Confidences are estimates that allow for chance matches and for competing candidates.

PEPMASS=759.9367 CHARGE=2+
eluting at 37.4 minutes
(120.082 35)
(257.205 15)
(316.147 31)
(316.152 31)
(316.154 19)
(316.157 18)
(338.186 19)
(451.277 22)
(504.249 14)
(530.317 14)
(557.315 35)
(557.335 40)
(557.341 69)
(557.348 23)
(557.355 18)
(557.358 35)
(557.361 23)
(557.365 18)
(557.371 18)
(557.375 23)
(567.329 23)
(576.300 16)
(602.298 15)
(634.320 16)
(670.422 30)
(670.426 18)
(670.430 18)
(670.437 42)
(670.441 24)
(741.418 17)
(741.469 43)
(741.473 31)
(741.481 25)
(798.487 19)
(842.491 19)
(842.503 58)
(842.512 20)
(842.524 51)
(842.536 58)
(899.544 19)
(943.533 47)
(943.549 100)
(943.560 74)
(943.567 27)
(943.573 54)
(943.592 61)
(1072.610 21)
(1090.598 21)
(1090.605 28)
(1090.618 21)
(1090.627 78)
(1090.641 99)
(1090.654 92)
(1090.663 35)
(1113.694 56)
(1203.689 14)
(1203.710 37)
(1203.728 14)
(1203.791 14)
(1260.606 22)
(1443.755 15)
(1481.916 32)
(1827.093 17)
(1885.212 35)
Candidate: SDILFTTALPTRIA [high, 99%]
PTMs: none
Calculated mass: 1517.8453 Da
Error: +8.9 ppm
Share of listed intensity explained: 21%
Source protein: G-protein coupled receptor 183 (GPR183, P32249)
Order not shown by the fragments: S1-I3, P10-A14
Peaks accounted for: 1090.63 (y10); 943.56 (y9); 557.34 (y5); 741.47 (y7); 1203.71 (y11); 120.08 (Imm-F); 316.15 (b3); 1072.61 (y10-H2O); 842.51 (y8); 670.43 (y6); 576.30 (b5)

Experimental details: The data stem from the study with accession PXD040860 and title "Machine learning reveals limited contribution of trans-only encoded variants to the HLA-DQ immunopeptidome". Sample origin: Homo sapiens. Recorded for this sample: run type: fraction series; strain: IHW09043; material: HLA-homozygous B lymphoblastoid cells; medium: RPMI with 15% fetal bovine serum and sodium pyruvate; extract: HLA-DQ-bound peptides (SPVL3 antibody affinity eluate); fraction: RP-HPLC fraction 24. No protease was added before measurement. Spectra were acquired on TripleTOF 5600.